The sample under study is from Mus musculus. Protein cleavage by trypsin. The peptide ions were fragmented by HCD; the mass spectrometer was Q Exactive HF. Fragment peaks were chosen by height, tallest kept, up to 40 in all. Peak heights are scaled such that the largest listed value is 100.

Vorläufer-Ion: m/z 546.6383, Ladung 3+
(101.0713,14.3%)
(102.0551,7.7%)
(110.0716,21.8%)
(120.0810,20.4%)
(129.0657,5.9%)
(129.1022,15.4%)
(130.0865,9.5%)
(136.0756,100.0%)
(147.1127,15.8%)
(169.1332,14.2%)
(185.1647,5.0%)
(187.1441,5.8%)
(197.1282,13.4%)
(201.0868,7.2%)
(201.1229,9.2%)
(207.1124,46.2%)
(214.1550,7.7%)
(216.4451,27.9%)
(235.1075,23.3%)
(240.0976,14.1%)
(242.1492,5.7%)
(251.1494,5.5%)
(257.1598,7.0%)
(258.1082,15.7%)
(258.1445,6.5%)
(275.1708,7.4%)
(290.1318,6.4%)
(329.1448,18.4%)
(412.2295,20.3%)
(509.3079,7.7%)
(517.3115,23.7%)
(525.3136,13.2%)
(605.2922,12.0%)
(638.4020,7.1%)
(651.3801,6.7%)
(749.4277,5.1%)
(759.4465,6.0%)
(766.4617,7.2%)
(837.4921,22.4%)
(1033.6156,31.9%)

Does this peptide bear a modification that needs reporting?
No, none.

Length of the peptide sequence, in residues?
Peptide length = 14 residues.

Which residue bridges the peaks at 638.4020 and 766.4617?
The match is glutamine (Q): gap 128.0597, residue mass 128.0586.

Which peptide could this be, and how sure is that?
YAEQLPVAQIIHQK
Conf.: 0.99
Lower-ranked matches: none found

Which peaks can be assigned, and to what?
101.0713	imm(Q)
102.0551	imm(E)
110.0716	imm(H)
129.1022	y1-H2O
130.0865	y1-NH3
136.0756	imm(Y)
147.1127	y1
169.1332	PV-CO internal
197.1282	PV internal
201.0868	AE internal
207.1124	a2
214.1550	QL-CO internal
235.1075	b2
240.0976	EQ-H2O internal
242.1492	QL internal
251.1494	IH internal
257.1598	y2-H2O
258.1082	EQ internal
258.1445	y2-NH3
275.1708	y2
329.1448	AEQ internal
412.2295	y3
509.3079	PVAQI internal
517.3115	y9²⁺
525.3136	y4
605.2922	b5
638.4020	y5
749.4277	y6-NH3
766.4617	y6
837.4921	y7
1033.6156	y9

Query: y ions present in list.
y1, y2, y3, y4, y5, y6, y7 and y9.

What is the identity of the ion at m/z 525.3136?
The peak at m/z 525.3136 comes from y4, that is, the last 4 residues (IHQK), charge 1+.

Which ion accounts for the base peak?
Ion imm(Y) is the peak at m/z 136.0756: the immonium ion of tyrosine.

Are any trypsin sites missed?
Count: 0.